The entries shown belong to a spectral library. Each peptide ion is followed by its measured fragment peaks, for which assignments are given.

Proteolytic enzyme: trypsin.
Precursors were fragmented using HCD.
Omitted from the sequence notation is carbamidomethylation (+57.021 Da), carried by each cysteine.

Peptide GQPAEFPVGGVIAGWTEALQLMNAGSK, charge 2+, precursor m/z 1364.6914
* 159.092 -> 23 <Imm-W>
* 169.097 -> 29
* 175.119 -> 11
* 178.315 -> 100
* 178.322 -> 74
* 186.087 -> 11 <b2>
* 197.128 -> 11
* 201.123 -> 14
* 211.144 -> 12
* 266.149 -> 11
* 298.139 -> 57 <internal PAE>
* 410.239 -> 17 <internal PVGGV>
* 417.213 -> 11
* 445.208 -> 25 <internal PAEF>
* 476.246 -> 16 <y5>
* 483.220 -> 23 <b5>
* 607.285 -> 13 <y6>
* 630.288 -> 28 <b6>
* 848.425 -> 15 <y8>
* 970.504 -> 18
* 1032.551 -> 15 <y10>
* 1050.550 -> 17
* 1072.505 -> 13
* 1074.542 -> 12
* 1112.587 -> 14
* 1119.012 -> 11
* 1123.584 -> 11 <y22(2+)>
* 1131.115 -> 14
* 1161.593 -> 13 <y11>
* 1182.639 -> 14
* 1254.632 -> 12
* 1262.636 -> 25 <y12>
* 1272.149 -> 19 <y25(2+)>
* 1280.145 -> 20
* 1301.656 -> 12
* 1324.930 -> 14
* 1328.064 -> 14
* 1334.652 -> 13
* 1349.655 -> 13
* 1360.027 -> 14
* 1361.847 -> 14
* 1382.499 -> 12
* 1390.723 -> 15
* 1392.037 -> 15
* 1442.738 -> 12
* 1445.716 -> 11
* 1448.717 -> 15 <y13>
* 1455.741 -> 16
* 1463.098 -> 15
* 1463.237 -> 14
* 1505.733 -> 43 <y14>
* 1521.234 -> 11
* 1538.265 -> 12
* 1576.773 -> 35 <y15>
* 1601.315 -> 11
* 1631.769 -> 11
* 1645.845 -> 19
* 1649.873 -> 16
* 1674.273 -> 16
* 1689.854 -> 32 <y16>
* 1734.870 -> 13
* 1861.999 -> 12
* 1902.970 -> 26 <y19>
* 1924.397 -> 12
Confidence: 0.99

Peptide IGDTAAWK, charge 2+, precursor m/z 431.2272
* 91.057 -> 4
* 98.984 -> 22
* 110.071 -> 13
* 129.102 -> 31 <y1-18>
* 130.086 -> 9 <y1-17>
* 136.076 -> 6
* 141.102 -> 6
* 143.118 -> 10 <a2>
* 147.113 -> 26 <y1>
* 155.118 -> 8
* 157.133 -> 26
* 159.092 -> 9 <Imm-W>
* 171.113 -> 15 <b2>
* 173.128 -> 4
* 175.119 -> 7
* 178.316 -> 27
* 178.322 -> 10
* 183.113 -> 7
* 185.128 -> 25
* 186.087 -> 4
* 187.108 -> 4
* 199.180 -> 7
* 200.139 -> 33
* 201.123 -> 4
* 204.134 -> 9
* 208.953 -> 8
* 210.950 -> 5
* 228.134 -> 4
* 244.165 -> 8
* 246.181 -> 8
* 265.118 -> 5
* 288.203 -> 14
* 316.166 -> 4 <y2-17>
* 327.129 -> 5
* 333.192 -> 40 <y2>
* 341.193 -> 11
* 343.208 -> 7
* 344.976 -> 7
* 345.140 -> 6 <internal GDTA>
* 346.677 -> 4
* 347.178 -> 5
* 359.028 -> 5
* 359.156 -> 6 <internal DTAA>
* 361.025 -> 17
* 383.199 -> 5
* 398.167 -> 7
* 403.230 -> 6
* 404.229 -> 18 <y3>
* 416.177 -> 15
* 439.239 -> 5
* 439.740 -> 5
* 475.266 -> 9 <y4>
* 517.334 -> 14
* 555.288 -> 5
* 576.313 -> 19 <y5>
* 584.245 -> 5
* 602.256 -> 10
* 677.360 -> 10
* 691.340 -> 21 <y6>
* 694.352 -> 5
* 730.351 -> 5 <y7-18>
* 730.419 -> 6
* 748.361 -> 100 <y7>
* 764.386 -> 11
Confidence: 0.99

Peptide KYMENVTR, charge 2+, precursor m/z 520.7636
* 101.107 -> 4 <a1>
* 129.102 -> 45
* 136.076 -> 4 <Imm-Y>
* 145.049 -> 6
* 147.113 -> 3
* 149.045 -> 18
* 150.044 -> 4
* 155.081 -> 4
* 167.055 -> 34
* 168.055 -> 8
* 169.052 -> 3
* 173.092 -> 10
* 175.119 -> 7 <y1>
* 178.071 -> 8
* 178.313 -> 4
* 178.320 -> 25
* 185.092 -> 3
* 193.097 -> 7
* 201.087 -> 12
* 221.084 -> 3
* 223.063 -> 10
* 225.043 -> 5
* 239.095 -> 9
* 244.165 -> 5
* 247.144 -> 8
* 274.139 -> 13
* 275.139 -> 4 <b2-17>
* 281.051 -> 11
* 282.051 -> 13
* 283.047 -> 6
* 284.172 -> 3
* 292.166 -> 4 <b2>
* 299.061 -> 100
* 301.058 -> 41
* 330.129 -> 5
* 336.155 -> 19
* 344.976 -> 15
* 345.976 -> 18
* 346.974 -> 7
* 359.028 -> 11
* 361.026 -> 9
* 384.205 -> 4
* 393.191 -> 5
* 415.036 -> 14
* 416.037 -> 34
* 417.034 -> 22
* 418.717 -> 5
* 489.277 -> 10 <y4>
* 508.218 -> 8
* 512.250 -> 13 <parent-17(2+)>
* 515.256 -> 6
* 579.256 -> 7
* 618.320 -> 15 <y5>
* 646.297 -> 6
* 670.352 -> 4
* 710.295 -> 7
* 749.360 -> 68 <y6>
* 767.404 -> 7
* 775.339 -> 8
* 839.338 -> 6
* 895.402 -> 3 <y7-17>
* 912.423 -> 75 <y7>
* 922.406 -> 3
* 941.470 -> 3
Confidence: 0.99

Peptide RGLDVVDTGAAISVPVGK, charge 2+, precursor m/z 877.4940
* 147.113 -> 3 <y1>
* 150.523 -> 3
* 150.635 -> 1
* 169.133 -> 4 <internal VP-28>
* 178.319 -> 6
* 186.123 -> 3 <y2-18>
* 197.128 -> 5 <internal VP>
* 204.134 -> 22 <y2>
* 254.150 -> 8 <internal PVG>
* 272.160 -> 2 <internal AIS>
* 303.202 -> 3 <y3>
* 313.187 -> 2 <internal GAAI>
* 319.197 -> 1
* 373.190 -> 2
* 382.245 -> 6 <y4-18>
* 400.255 -> 100 <y4>
* 442.240 -> 13 <b4>
* 448.235 -> 3 <b9-18(2+)>
* 457.240 -> 3 <b9(2+)>
* 492.759 -> 9 <b10(2+)>
* 499.323 -> 5 <y5>
* 528.277 -> 11 <b11(2+)>
* 541.309 -> 2 <b5>
* 584.819 -> 4 <b12(2+)>
* 586.355 -> 9 <y6>
* 595.853 -> 1
* 619.330 -> 9 <b13-18(2+)>
* 628.335 -> 6 <b13(2+)>
* 640.377 -> 3 <b6>
* 668.864 -> 3 <b14-18(2+)>
* 699.439 -> 2 <y7>
* 732.399 -> 2
* 755.404 -> 19 <b7>
* 770.476 -> 2 <y8>
* 803.436 -> 4
* 856.453 -> 2 <b8>
* 867.478 -> 3
* 868.488 -> 5 <parent-18(2+)>
* 868.984 -> 6 <parent-17(2+)>
* 886.543 -> 1
* 902.504 -> 1
* 913.473 -> 4 <b9>
* 947.482 -> 1
* 984.509 -> 12 <b10>
* 999.582 -> 7 <y11>
* 1055.546 -> 20 <b11>
* 1077.616 -> 2
* 1140.635 -> 4 <a12>
* 1168.630 -> 13 <b12>
* 1190.697 -> 1
* 1227.665 -> 1 <a13>
* 1237.650 -> 13 <b13-18>
* 1255.661 -> 17 <b13>
* 1308.725 -> 2
* 1312.744 -> 5 <y14>
* 1321.737 -> 1
* 1324.719 -> 3
* 1326.734 -> 39 <a14>
* 1336.719 -> 6 <b14-18>
* 1354.729 -> 89 <b14>
* 1522.855 -> 3 <y16-18>
* 1550.848 -> 9 <b16>
* 1607.873 -> 4 <b17>
* 1625.882 -> 2
Confidence: 0.99

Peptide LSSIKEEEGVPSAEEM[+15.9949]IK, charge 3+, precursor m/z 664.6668
* 157.097 -> 8 <internal GV>
* 167.081 -> 2 <internal PS-18>
* 173.128 -> 5 <a2>
* 178.314 -> 3
* 178.321 -> 6
* 185.092 -> 9 <internal PS>
* 201.123 -> 7 <b2>
* 238.118 -> 4
* 270.144 -> 5 <b3-18>
* 373.244 -> 2
* 383.229 -> 2 <b4-18>
* 385.171 -> 3 <internal PSAE>
* 407.232 -> 3 <y3>
* 428.724 -> 15 <y8-64(2+)>
* 451.718 -> 4 <y8-18(2+)>
* 460.723 -> 100 <y8(2+)>
* 472.276 -> 2 <y4-64>
* 487.245 -> 2 <b9(2+)>
* 514.214 -> 3 <internal PSAEE>
* 516.230 -> 3 <internal KEEE>
* 522.781 -> 5
* 529.333 -> 3 <b5>
* 536.274 -> 6 <y4>
* 544.224 -> 3
* 555.240 -> 3
* 573.251 -> 12
* 597.251 -> 5
* 601.319 -> 3 <y5-64>
* 622.355 -> 3
* 644.324 -> 3
* 654.308 -> 7
* 658.376 -> 4 <b6>
* 661.249 -> 5 <internal PSAEEM[+15.9949]>
* 672.319 -> 21
* 672.356 -> 6 <y6-64>
* 685.424 -> 2
* 686.334 -> 3
* 736.354 -> 26 <y6>
* 759.388 -> 15 <y7-64>
* 773.367 -> 6
* 774.332 -> 4
* 785.403 -> 4
* 787.419 -> 4 <b7>
* 805.375 -> 4 <y7-18>
* 814.466 -> 3
* 823.385 -> 47 <y7>
* 833.370 -> 6
* 838.430 -> 3
* 844.440 -> 5
* 854.425 -> 3
* 856.440 -> 40 <y8-64>
* 860.399 -> 4
* 872.435 -> 5
* 902.428 -> 6 <y8-18>
* 916.461 -> 5 <b8>
* 920.438 -> 90 <y8>
* 931.471 -> 2
* 937.462 -> 2
* 955.472 -> 7 <b9-18>
* 959.466 -> 3
* 973.483 -> 52 <b9>
* 1044.556 -> 5 <a10>
* 1054.540 -> 6 <b10-18>
* 1072.551 -> 29 <b10>
Confidence: 0.99